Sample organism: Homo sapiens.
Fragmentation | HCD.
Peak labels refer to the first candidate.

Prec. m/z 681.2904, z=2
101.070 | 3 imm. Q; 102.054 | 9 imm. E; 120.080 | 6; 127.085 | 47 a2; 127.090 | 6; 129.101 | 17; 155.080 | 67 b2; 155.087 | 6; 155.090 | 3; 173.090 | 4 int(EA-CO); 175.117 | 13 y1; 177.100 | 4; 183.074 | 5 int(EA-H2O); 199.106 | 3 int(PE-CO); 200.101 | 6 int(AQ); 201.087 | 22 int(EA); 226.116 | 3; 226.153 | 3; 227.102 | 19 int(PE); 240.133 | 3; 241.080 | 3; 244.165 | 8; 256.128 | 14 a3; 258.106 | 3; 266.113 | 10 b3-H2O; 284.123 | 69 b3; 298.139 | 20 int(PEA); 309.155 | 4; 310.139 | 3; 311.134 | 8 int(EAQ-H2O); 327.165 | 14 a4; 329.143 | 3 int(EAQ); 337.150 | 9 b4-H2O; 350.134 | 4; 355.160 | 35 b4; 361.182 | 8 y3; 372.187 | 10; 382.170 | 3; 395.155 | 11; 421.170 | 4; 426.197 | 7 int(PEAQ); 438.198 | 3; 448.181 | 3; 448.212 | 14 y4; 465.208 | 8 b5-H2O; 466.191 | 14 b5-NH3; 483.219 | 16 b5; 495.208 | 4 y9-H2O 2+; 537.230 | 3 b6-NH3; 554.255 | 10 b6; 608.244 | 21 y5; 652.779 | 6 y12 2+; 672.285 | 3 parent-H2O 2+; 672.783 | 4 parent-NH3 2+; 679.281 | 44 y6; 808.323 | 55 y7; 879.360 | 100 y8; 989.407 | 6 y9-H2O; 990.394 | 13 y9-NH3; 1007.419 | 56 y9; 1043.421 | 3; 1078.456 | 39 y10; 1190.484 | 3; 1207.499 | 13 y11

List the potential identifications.
GPEAQAEAC[+57.0215]SGER
Certainty: confident, 99%
Competing matches: none

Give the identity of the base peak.
The signal at m/z 879.360 corresponds to y8, namely the last 8 residues (AEACSGER), charge 1+.

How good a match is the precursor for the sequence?
The error is -1.1 ppm relative to the theoretical m/z of 681.2911.